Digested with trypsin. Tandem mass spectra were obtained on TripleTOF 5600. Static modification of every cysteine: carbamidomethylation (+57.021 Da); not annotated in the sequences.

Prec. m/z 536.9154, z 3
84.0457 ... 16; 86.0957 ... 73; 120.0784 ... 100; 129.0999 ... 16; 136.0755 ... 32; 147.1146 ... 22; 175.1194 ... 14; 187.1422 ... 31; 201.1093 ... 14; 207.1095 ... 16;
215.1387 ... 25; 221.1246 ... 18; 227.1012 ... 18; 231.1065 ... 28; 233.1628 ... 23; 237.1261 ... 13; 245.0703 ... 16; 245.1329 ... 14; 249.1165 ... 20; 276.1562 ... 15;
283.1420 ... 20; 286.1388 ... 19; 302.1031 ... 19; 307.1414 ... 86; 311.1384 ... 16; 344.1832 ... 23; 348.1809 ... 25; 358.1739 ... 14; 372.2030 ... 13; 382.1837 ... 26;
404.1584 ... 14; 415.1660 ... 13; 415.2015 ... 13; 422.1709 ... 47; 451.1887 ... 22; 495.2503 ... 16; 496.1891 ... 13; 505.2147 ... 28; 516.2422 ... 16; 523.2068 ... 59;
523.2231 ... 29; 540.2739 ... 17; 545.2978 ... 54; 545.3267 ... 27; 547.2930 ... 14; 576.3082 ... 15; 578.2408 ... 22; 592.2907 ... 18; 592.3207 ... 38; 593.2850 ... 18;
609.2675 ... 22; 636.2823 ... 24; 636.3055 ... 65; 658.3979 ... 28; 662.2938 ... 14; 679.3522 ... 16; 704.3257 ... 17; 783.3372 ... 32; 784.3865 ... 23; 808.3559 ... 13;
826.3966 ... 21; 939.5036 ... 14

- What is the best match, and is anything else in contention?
  IGDEYFTFITDCK, firm, 99%

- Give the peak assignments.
  120.0784 (F immonium) | 307.1414 (y2) | 86.0957 (L/I immonium) | 636.3055 (y5) | 422.1709 (y3) | 136.0755 (Y immonium) | 523.2231 (y4) | 505.2147 (y4-H2O) | 147.1146 (y1) | 578.2408 (b5) | 286.1388 (b3) | 516.2422 (y8^2) | 662.2938 (y10^2) | 404.1584 (y3-H2O) | 808.3559 (b7-H2O)

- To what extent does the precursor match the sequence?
  The error is +4.1 ppm, given a calculated m/z of 536.9132.